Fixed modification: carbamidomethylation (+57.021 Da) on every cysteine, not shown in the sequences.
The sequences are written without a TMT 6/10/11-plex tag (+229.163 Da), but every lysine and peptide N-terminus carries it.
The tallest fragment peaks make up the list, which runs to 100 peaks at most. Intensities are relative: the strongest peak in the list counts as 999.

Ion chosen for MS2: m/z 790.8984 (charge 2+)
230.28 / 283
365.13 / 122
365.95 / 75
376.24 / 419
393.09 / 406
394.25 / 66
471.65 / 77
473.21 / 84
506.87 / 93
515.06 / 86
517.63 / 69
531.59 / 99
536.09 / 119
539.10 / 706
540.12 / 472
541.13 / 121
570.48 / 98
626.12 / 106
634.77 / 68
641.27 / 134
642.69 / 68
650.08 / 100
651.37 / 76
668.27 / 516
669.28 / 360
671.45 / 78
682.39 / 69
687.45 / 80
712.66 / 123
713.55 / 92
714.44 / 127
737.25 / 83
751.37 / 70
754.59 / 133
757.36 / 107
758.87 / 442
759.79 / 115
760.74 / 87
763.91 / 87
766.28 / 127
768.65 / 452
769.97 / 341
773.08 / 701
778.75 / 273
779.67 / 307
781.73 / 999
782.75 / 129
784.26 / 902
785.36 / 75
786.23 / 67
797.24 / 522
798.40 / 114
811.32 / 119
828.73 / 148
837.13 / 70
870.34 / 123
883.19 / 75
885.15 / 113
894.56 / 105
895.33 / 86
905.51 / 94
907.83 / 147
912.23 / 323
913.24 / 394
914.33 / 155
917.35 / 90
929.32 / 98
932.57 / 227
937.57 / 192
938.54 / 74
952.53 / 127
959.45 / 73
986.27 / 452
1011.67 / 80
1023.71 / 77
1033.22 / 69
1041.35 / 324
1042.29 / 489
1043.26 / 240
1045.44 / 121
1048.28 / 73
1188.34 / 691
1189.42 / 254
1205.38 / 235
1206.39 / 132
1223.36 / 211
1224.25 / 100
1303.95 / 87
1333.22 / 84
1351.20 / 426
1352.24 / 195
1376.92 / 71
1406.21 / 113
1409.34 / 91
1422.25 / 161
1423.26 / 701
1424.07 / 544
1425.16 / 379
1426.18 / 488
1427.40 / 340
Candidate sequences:
1. YFQ(+0.98)DEEYK: almost certain
Chemical formula: C68[13C]8H107N11[15N]2O23
Theoretical neutral mass: 1579.7812 Da
Error: +0.7 ppm
Bond coverage: 7 of 7
Neutral mass: 1579.782 Da
Assigned peaks: 781.73 parent-H2O++; 784.26 b4; 539.10 y2; 1188.34 y7; 797.24 y4; 668.27 y3; 1042.29 b6; 376.24 y1; 393.09 b1; 913.24 b5; 1041.35 y6; 912.23 y5; 1189.42 y7 isotope; 1043.26 b6 isotope; 1205.38 b7; 914.33 b5 isotope; 641.27 a3; 1206.39 b7 isotope; 766.28 b4-H2O; 365.13 a1; 798.40 y4 isotope; 785.36 b4 isotope; 394.25 b1 isotope

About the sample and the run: Species listed for the study: Homo sapiens and Mus musculus. The sample: material: hippocampus; tmt channels: Ubqln2 knockout and wild type littermates mixed; method: TMT10-plex SPS-MS3, Orbitrap Fusion; fraction: 9. Proteolytic enzyme: trypsin. Ion dissociation was performed by CID. Low-resolution MS/MS; allow 0.5 m/z on fragment masses.